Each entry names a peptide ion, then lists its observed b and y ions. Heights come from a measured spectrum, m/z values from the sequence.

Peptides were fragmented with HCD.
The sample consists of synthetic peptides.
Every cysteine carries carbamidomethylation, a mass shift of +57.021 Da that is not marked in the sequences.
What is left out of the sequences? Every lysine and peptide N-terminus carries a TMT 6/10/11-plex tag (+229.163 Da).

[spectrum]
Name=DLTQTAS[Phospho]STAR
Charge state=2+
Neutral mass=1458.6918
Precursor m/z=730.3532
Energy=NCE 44
mass	Intensity [%]	assignment
175.119	78	y1
246.156	13	y2
345.197	100	b1
347.204	5	y3
434.236	9	y4
458.281	25	b2
559.329	31	b3
687.387	33	b4
788.435	12	b5

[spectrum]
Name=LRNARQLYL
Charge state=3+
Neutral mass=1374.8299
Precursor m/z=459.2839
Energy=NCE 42
mass	Intensity [%]	assignment
132.102	25	y1
250.181	24	b2++
295.165	16	y2
307.203	11	b3++
342.721	13	b4++
343.254	14	b1
420.772	100	b5++
484.801	8	b6++
499.355	3	b2
517.299	5	y8++
541.343	5	b7++
613.398	2	b3
684.435	8	b4
763.446	3	y6
840.537	2	b5
877.489	5	y7

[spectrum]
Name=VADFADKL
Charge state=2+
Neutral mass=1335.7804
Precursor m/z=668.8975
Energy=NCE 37
mass	Intensity [%]	assignment
329.239	58	b1
400.276	21	b2
489.360	100	y2
515.303	95	b3
603.350	17	b7++
604.387	16	y3
662.371	18	b4
675.424	17	y4
733.408	14	b5
822.492	42	y5
848.435	56	b6
937.519	16	y6
1008.556	32	y7

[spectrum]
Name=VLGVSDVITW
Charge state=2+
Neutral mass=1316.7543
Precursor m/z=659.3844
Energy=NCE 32
mass	Intensity [%]	assignment
205.097	26	y1
306.145	48	y2
329.239	5	b1
442.323	4	b2
499.344	9	b3
598.413	18	b4
685.445	6	b5
800.472	99	b6
899.540	100	b7
1012.624	51	b8
1113.672	10	b9

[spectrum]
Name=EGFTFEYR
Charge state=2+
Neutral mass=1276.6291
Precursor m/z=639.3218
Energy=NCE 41
mass	Intensity [%]	assignment
175.119	84	y1
338.182	100	y2
359.213	27	b1
416.234	32	b2
467.225	6	y3
563.303	51	b3
614.293	7	y4
664.350	69	b4
715.341	6	y5
811.419	22	b5
862.409	3	y6
919.431	25	y7
940.461	19	b6

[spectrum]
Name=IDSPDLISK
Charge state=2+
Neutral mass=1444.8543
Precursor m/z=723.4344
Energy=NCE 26
mass	Intensity [%]	assignment
343.254	32	b1
376.276	14	y1
458.281	100	b2
463.308	30	y2
545.313	29	b3
576.392	11	y3
689.476	50	y4
757.393	53	b5
804.503	4	y5
870.477	14	b6
901.556	32	y6
983.561	21	b7
988.588	67	y7
1070.593	7	b8
1103.615	32	y8